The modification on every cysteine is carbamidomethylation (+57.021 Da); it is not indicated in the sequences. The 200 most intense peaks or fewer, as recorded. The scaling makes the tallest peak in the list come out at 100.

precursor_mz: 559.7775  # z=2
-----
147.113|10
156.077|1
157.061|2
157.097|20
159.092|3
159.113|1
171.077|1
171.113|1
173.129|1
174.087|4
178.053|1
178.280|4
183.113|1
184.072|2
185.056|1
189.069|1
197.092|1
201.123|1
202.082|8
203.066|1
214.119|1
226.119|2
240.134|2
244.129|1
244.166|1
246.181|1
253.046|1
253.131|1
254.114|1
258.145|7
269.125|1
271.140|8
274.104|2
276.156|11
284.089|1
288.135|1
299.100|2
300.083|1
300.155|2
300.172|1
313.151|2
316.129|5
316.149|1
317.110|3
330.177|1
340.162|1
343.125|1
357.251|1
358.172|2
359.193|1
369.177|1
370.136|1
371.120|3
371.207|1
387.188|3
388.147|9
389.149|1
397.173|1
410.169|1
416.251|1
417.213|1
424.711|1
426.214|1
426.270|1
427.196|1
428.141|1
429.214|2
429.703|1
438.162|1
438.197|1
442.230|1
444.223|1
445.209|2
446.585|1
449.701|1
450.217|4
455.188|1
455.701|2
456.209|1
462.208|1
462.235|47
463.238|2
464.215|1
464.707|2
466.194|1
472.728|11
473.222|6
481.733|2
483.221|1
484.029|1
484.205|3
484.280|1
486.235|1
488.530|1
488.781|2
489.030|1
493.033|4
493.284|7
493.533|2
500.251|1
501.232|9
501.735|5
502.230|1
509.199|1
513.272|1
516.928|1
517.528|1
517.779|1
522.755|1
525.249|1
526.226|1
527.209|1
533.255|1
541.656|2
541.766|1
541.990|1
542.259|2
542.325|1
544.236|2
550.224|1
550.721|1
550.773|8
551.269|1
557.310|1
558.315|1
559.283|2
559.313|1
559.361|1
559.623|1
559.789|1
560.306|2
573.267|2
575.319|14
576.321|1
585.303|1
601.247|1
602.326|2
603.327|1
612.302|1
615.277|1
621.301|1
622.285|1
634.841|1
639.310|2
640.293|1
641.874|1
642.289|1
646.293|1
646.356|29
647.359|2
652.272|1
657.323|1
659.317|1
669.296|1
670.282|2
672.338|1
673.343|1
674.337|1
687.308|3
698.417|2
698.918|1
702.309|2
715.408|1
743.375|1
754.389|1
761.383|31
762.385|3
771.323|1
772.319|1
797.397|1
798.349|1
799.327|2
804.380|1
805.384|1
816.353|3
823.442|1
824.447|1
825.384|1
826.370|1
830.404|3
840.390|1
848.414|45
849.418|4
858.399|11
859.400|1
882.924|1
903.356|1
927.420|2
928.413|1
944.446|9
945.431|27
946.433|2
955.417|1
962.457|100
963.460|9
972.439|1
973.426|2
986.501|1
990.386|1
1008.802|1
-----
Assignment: GVNSDAIWEK
Confidence: 99%
Precursor error: +0.1 ppm
Matched intensity: 73%
From protein: Tubulin monoglutamylase TTLL4 (TTLL4, Q14679)
Residues: 847-856
Taxon: Homo sapiens
Residues the ladder does not order: G1-V2
Fragment ions: 147.113 (y1), 276.156 (y2), 462.235 (y3), 575.319 (y4), 646.356 (y5), 761.383 (y6), 848.414 (y7), 424.711 (y7²⁺), 962.457 (y8), 481.733 (y8²⁺), 157.097 (b2), 271.140 (b3), 358.172 (b4), 544.236 (b6), 657.323 (b7), 972.439 (b9), 258.145 (y2-H2O), 444.223 (y3-H2O), 445.209 (y3-NH3), 557.310 (y4-H2O), 743.375 (y6-H2O), 830.404 (y7-H2O), 944.446 (y8-H2O), 945.431 (y8-NH3), 472.728 (y8-H2O²⁺), 473.222 (y8-NH3²⁺), 522.755 (y9-NH3²⁺), 253.131 (b3-H2O), 254.114 (b3-NH3), 340.162 (b4-H2O), 455.188 (b5-H2O), 526.226 (b6-H2O), 527.209 (b6-NH3), 639.310 (b7-H2O), 640.293 (b7-NH3), 825.384 (b8-H2O), 826.370 (b8-NH3), 955.417 (b9-NH3), 330.177 (a4), 550.773 (p-H2O²⁺), 174.087 (int(NS-CO)), 184.072 (int(NS-H2O)), 185.056 (int(SD-H2O)), 202.082 (int(NS)), 203.066 (int(SD)), 214.119 (int(VN)), 274.104 (int(SDA)), 288.135 (int(WE-CO)), 299.100 (int(NSD-H2O)), 300.155 (int(DAI)), 300.172 (int(IW)), 316.129 (int(WE)), 317.110 (int(NSD)), 371.207 (int(AIW)), 387.188 (int(SDAI)), 388.147 (int(NSDA)), 429.214 (int(IWE)), 486.235 (int(DAIW)), 500.251 (int(AIWE)), 159.092 (imm(W)), 389.149 (int(NSDA)+i), 463.238 (y3+i), 551.269 (p-H2O²⁺+i), 576.321 (y4+i), 647.359 (y5+i), 762.385 (y6+i), 849.418 (y7+i), 946.433 (y8-NH3+i), 963.460 (y8+i)

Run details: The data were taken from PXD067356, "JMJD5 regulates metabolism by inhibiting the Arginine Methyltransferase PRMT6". Organisms in this study: Homo sapiens and Mus musculus. The sample: genotype: JMJD5 wild type. The protease here was trypsin. Fragmentation was carried out by HCD, with Orbitrap Fusion Lumos as the instrument.